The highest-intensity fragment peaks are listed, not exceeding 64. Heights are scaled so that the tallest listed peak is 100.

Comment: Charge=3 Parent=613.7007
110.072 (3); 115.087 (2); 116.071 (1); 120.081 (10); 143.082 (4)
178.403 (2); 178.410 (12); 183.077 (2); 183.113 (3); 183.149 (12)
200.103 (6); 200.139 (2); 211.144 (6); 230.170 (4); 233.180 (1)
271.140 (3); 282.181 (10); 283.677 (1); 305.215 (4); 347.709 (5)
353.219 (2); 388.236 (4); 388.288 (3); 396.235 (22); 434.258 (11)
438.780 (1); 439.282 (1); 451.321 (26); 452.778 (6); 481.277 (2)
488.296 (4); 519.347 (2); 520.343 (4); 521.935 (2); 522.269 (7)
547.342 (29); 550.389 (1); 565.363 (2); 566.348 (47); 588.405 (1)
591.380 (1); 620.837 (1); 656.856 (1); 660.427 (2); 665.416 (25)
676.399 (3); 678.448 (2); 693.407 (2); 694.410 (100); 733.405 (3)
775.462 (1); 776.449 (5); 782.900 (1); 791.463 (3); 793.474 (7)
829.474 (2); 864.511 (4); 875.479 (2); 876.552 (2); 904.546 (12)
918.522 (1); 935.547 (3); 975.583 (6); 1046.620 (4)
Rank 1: (+304.21)-ELFPIAAQVDK(+304.21)
P(correct): 0.99
Not ruled out: n/a
Theoretical neutral mass: 1838.0799 Da
Share of listed intensity explained: 77%
Bonds covered: 10 of 10
Protein match: Short-chain specific acyl-CoA dehydrogenase, mitochondrial (ACADS, P16219)
Residues: 52-62
Species: Homo sapiens
Measured neutral mass: 1838.080 Da
Ion assignments:
mz,ion
694.410,b3
566.348,y2
547.342,b2
451.321,y1
665.416,y3
904.546,b5
183.149,internal PI-CO
434.258,b1
282.181,internal PIA
120.081,F immonium
793.474,y4
975.583,b6
200.103,internal AQ
211.144,internal PI
776.449,y4-NH3
864.511,y5
1046.620,b7
305.215,tag ion
388.236,y4-H2O++
143.082,internal AA
935.547,y6
791.463,b4
676.399,b3-H2O
271.140,internal AAQ
876.552,a5
115.087,internal AA-CO
519.347,a2
353.219,internal PIAA
481.277,internal PIAAQ
283.677,y2++
918.522,y6-NH3
775.462,y4-H2O

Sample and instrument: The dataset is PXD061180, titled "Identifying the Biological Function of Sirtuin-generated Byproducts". The specimen is from Homo sapiens. The digesting enzyme was trypsin. MS/MS on Orbitrap Fusion Lumos, fragmentation by HCD.